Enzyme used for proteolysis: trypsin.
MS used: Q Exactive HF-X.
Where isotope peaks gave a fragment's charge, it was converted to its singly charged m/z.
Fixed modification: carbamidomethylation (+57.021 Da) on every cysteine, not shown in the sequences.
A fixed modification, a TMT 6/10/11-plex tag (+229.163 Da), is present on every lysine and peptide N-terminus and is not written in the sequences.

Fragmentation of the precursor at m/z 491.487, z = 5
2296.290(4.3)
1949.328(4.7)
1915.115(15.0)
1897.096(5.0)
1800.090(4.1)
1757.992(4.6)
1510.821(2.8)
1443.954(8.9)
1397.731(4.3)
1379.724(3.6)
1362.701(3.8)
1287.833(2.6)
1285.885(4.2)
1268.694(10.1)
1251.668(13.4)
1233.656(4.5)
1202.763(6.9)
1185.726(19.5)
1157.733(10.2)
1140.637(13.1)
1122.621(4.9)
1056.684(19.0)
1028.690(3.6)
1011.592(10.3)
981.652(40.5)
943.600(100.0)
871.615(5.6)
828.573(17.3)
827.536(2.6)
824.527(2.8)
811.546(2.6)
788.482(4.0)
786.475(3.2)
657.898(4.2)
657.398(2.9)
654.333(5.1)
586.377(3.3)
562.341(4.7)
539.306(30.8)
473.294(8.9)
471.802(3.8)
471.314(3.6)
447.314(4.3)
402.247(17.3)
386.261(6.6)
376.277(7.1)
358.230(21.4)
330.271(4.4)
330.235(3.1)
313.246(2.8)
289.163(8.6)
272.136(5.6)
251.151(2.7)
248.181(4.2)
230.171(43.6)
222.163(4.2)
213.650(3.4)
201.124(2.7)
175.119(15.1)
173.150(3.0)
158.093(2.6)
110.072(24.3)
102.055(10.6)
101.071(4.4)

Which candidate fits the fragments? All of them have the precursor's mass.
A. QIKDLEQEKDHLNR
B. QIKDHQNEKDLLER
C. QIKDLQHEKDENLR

Answer: A
Matched b and y ions: 19 for A, 6 for B and 9 for C.

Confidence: secure
Annotation: 101.071 -> imm(Q); 102.055 -> imm(E); 110.072 -> imm(H); 158.093 -> y1-NH3; 175.119 -> y1; 230.171 -> whole tag; 251.151 -> internal HL; 272.136 -> y2-NH3; 289.163 -> y2; 330.235 -> a1; 358.230 -> b1; 402.247 -> y3; 471.314 -> b2; 473.294 -> internal KD; 539.306 -> y4; 586.377 -> internal IKD; 654.333 -> y5; 657.398 -> b7++; 657.898 -> b7++ isotope; 811.546 -> b3-NH3; 828.573 -> b3; 943.600 -> b4; 1011.592 -> y6; 1028.690 -> a5; 1056.684 -> b5; 1122.621 -> y7-H2O; 1140.637 -> y7; 1157.733 -> a6; 1185.726 -> b6; 1251.668 -> y8-NH3; 1268.694 -> y8; 1379.724 -> y9-H2O; 1397.731 -> y9; 1510.821 -> y10; 1800.090 -> b9; 1897.096 -> b10-H2O; 1915.115 -> b10